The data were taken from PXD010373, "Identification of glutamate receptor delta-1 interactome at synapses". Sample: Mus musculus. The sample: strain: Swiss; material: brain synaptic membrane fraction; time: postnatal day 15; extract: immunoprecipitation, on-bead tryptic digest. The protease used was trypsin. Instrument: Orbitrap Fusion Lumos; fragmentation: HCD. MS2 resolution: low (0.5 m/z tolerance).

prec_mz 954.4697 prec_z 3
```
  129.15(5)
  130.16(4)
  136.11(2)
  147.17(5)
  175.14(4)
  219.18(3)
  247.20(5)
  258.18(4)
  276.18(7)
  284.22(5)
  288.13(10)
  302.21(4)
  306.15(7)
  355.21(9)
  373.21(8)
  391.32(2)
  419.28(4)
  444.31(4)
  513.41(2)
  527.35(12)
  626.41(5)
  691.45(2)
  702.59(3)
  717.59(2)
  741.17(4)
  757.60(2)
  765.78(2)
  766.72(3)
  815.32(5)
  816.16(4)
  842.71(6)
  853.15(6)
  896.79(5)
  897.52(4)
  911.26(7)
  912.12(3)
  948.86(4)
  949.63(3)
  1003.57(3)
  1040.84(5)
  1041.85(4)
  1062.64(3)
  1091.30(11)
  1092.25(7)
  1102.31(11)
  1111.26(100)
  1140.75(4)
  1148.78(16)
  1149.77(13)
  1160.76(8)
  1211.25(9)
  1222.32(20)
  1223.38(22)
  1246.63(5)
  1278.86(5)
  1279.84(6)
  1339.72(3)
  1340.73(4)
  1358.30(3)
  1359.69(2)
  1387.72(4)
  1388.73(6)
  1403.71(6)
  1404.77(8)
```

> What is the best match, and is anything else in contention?
1. SSMLFDTMQHHLALNRDLTTSSVEK | 0.99

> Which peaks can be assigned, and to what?
129.15 -> y1-H2O+ | 175.14 -> b2+ | 258.18 -> y2-H2O+ | 276.18 -> y2+ | 288.13 -> b3-H2O+ | 306.15 -> b3+ | 419.28 -> b4+ | 444.31 -> y4-H2O+ | 717.59 -> y13++ | 842.71 -> y15++ | 911.26 -> y16++ | 1091.30 -> y19++ | 1148.78 -> y20++ | 1222.32 -> y21++ | 1278.86 -> y22++ | 1358.30 -> b24++ | 1387.72 -> y24++

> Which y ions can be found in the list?
y2, y13, y15, y16, y19, y20, y21, y22 and y24.

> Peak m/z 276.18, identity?
The peak at m/z 276.18 belongs to y2+, i.e. the last 2 residues (EK), charge 1+.

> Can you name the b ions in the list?
b2, b3, b4 and b24.

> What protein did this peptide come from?
Microtubule-associated protein 1B (Map1b, P14873), residues 1830 to 1854.